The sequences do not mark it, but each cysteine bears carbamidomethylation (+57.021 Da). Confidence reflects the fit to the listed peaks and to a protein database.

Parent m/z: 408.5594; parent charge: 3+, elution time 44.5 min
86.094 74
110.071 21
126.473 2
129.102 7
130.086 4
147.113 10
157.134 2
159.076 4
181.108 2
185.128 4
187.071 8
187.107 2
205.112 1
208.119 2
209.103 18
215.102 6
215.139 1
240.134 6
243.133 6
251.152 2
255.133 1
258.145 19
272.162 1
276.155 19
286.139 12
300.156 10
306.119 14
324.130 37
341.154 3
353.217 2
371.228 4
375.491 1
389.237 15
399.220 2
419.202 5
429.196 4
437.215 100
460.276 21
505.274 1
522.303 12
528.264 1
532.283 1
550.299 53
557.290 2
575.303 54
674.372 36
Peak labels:
  147.11 y1 +K
  276.16 y2 +E
  389.24 y3 +L
  460.28 y4 +A
  575.30 y5 +D
  674.37 y6 +V
  209.10 b2 +HA
  324.13 b3 +D
  437.22 b4 +I
  550.30 b5 +L
  129.10 y1-H2O
  130.09 y1-NH3
  258.15 y2-H2O
  371.23 y3-H2O
  557.29 y5-H2O
  306.12 b3-H2O
  419.20 b4-H2O
  532.28 b5-H2O
  181.11 a2
  522.30 a5
  157.13 AL-CO internal
  159.08 AD-CO internal
  185.13 AL internal
  187.07 AD internal
  187.11 VD-CO internal
  215.10 VD internal
  215.14 LE-CO internal
  243.13 LE internal
  286.14 VDA internal
  300.16 ADI internal
  429.20 DALE internal
  86.09 immonium L/I
  110.07 immonium H
Candidate peptides: {"HADILVDALEK": "99%"}
Chemical formula: C54H90N14O18; Backbone bonds with an ion: 9 of 10; Species: Sordaria macrospora; Residues the ladder does not order: H1-A2

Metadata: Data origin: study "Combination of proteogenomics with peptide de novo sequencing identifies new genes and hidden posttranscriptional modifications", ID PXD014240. Origin (species): Sordaria macrospora. The sample: strain: R19027 (wild type); genotype: wild type; genome: PRJNA391581; material: mycelium; time: 7 days; medium: BMM liquid medium; method: trypsin digestion, pH 8. Proteolytic enzyme: trypsin.